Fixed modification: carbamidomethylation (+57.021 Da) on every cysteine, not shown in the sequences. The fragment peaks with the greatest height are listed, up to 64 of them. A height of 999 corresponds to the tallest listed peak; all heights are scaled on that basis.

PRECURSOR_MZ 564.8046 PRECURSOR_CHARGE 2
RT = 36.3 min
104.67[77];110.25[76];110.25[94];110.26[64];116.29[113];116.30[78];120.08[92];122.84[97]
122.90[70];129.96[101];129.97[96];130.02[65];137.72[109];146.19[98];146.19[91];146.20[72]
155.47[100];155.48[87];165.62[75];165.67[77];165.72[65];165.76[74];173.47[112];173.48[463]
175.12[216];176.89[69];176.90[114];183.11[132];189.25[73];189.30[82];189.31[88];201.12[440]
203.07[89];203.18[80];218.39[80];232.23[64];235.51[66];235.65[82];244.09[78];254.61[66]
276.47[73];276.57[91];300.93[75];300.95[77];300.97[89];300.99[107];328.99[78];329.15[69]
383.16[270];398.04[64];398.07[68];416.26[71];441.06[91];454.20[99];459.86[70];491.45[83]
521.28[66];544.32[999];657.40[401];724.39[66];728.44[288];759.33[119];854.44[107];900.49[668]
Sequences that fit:
1. EVGDAIGAIQR | 99%
Chemical formula: C47H81N15O17
Cleavages seen: 6 of 10
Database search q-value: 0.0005
From protein: Methyl-accepting chemotaxis protein, putative (DVU_2309, Q729P1)
Residues: 578-588
Organism: Nitratidesulfovibrio vulgaris
Observed mass: 1127.595 Da
Residues whose order the peaks leave open: E1-V2, G3-D4, G7-A8, I9-Q10
What each peak is: 175.12: y1, 201.12: a2, 244.09: internal GDA, 383.16: b4-H2O, 416.26: y3, 454.20: b5-H2O, 544.32: y5, 657.40: y6, 728.44: y7, 900.49: y9

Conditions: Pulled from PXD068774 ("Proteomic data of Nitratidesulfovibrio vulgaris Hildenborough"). The biological source of the sample is Nitratidesulfovibrio vulgaris str. Hildenborough. Sample conditions: strain: Hildenborough DSM 644; material: whole cell pellet; treatment: no sulfamethoxazole; dose: 0 µM; medium: hydrogen, acetate, sulfate; time: day 31, late stationary phase; extract: tryptic digest of crude extract. Peptides were generated by digestion with trypsin. Instrument: Orbitrap Fusion; fragmentation: HCD.